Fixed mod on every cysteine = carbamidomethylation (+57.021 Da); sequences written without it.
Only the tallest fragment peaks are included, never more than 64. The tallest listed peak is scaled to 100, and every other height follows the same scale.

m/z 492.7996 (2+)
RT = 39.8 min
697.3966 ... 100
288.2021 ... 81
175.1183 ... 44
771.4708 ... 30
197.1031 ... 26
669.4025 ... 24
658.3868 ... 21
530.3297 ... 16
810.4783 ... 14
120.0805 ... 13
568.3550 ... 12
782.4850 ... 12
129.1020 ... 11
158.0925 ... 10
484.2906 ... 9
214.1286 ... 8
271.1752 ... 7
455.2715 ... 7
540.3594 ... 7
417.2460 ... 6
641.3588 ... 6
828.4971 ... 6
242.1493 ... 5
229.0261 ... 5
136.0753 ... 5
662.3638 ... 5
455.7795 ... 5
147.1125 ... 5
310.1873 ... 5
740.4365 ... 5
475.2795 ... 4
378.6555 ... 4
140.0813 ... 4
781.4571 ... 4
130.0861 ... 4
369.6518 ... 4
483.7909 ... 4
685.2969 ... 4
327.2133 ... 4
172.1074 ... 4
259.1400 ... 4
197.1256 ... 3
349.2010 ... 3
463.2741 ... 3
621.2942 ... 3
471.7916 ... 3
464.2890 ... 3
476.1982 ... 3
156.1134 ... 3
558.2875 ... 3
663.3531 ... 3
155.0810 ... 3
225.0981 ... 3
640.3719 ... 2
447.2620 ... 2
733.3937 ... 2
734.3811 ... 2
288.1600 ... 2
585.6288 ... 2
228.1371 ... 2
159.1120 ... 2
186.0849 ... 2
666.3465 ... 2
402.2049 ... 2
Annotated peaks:
- 175.1183: y1 +R
- 288.2021: y2 +I
- 417.2460: y3 +E
- 530.3297: y4 +L
- 658.3868: y5 +Q
- 771.4708: y6 +L
- 464.2890: y7^2+ +R
- 214.1286: b2 +GR
- 327.2133: b3 +L
- 455.2715: b4 +Q
- 228.1371: b4^2+
- 568.3550: b5 +L
- 697.3966: b6 +E
- 349.2010: b6^2+
- 810.4783: b7 +I
- 158.0925: y1-NH3
- 271.1752: y2-NH3
- 640.3719: y5-H2O
- 641.3588: y5-NH3
- 455.7795: y7-NH3^2+
- 197.1031: b2-NH3
- 310.1873: b3-NH3
- 540.3594: a5
- 669.4025: a6
- 782.4850: a7
- 483.7909: p-H2O^2+
- 484.2906: p-NH3^2+
- 242.1493: int LQ
Candidate: GRLQLEIR
Confidence: 99%
Other contenders: none
Calculated monoisotopic mass: 983.5876 Da | Error: -3.0 ppm | Explained intensity: 78% | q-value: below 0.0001 | Species: Homo sapiens | Order not shown by the fragments: none

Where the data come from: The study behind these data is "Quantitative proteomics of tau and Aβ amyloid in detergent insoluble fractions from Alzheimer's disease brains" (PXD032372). Sampled organism(s): Homo sapiens. Conditions of this sample: material: frontal cortex; clinical group: Alzheimer's disease. Proteins were subjected to digestion with trypsin. Fragmentation: HCD; instrument: Orbitrap Eclipse.